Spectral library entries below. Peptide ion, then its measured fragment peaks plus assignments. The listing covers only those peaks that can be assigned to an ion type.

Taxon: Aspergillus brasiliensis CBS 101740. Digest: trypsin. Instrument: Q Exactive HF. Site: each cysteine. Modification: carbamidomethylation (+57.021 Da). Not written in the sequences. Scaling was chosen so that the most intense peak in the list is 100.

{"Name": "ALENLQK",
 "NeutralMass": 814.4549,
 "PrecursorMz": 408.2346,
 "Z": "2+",
 "msms": [[84.045, 4, "Imm-E-H2O"], [84.081, 13, "Imm-K-NH3"], [86.097, 100, "Imm-L/I"], [101.071, 6, "Imm-Q"], [102.055, 5, "Imm-E"], [129.102, 52, "y1-H2O"], [130.086, 13, "y1-NH3"], [147.113, 16, "y1"], [157.133, 97, "a2"], [185.128, 20, "b2"], [242.150, 5, "LQ internal"], [244.092, 8, "EN internal"], [257.160, 5, "y2-H2O"], [258.144, 13, "y2-NH3"], [275.170, 7, "y2"], [339.164, 8, "LEN-H2O internal"], [357.176, 6, "LEN internal"], [388.256, 10, "y3"], [502.296, 10, "y4"], [613.332, 5, "y5-H2O"], [631.338, 7, "y5"]]}
Chance of being right: 0.99

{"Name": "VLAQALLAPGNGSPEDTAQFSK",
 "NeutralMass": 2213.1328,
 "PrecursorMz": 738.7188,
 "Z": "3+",
 "msms": [[155.081, 8, "PG internal"], [185.128, 7, "LA internal"], [185.165, 26, "a2"], [199.107, 10, "PE-CO internal"], [200.103, 14, "AQ internal"], [213.160, 19, "b2"], [227.101, 7, "PE internal"], [234.145, 15, "y2"], [269.123, 18, "PGN internal"], [271.141, 13, "AQA internal"], [284.193, 11, "b3"], [298.211, 12, "ALL internal"], [313.188, 12, "LAQ internal"], [326.145, 14, "PGNG internal"], [342.129, 12, "PED internal"], [381.212, 14, "y3"], [384.223, 14, "LAQA internal"], [413.178, 10, "PGNGS internal"], [483.292, 15, "b5"], [492.245, 11, "y4-NH3"], [511.742, 47, "y9^2"], [596.376, 14, "b6"], [642.270, 12, "PEDTAQ internal"], [681.349, 13, "y6"], [708.821, 10, "y14-H2O^2"], [709.325, 12, "y14-NH3^2"], [709.459, 11, "b7"], [717.829, 17, "y14^2"], [780.490, 7, "b8"], [796.382, 21, "y7"], [907.418, 7, "y8-H2O"], [925.419, 19, "y8"], [1022.478, 100, "y9"], [1166.520, 9, "y11"]]}
Chance of being right: 0.99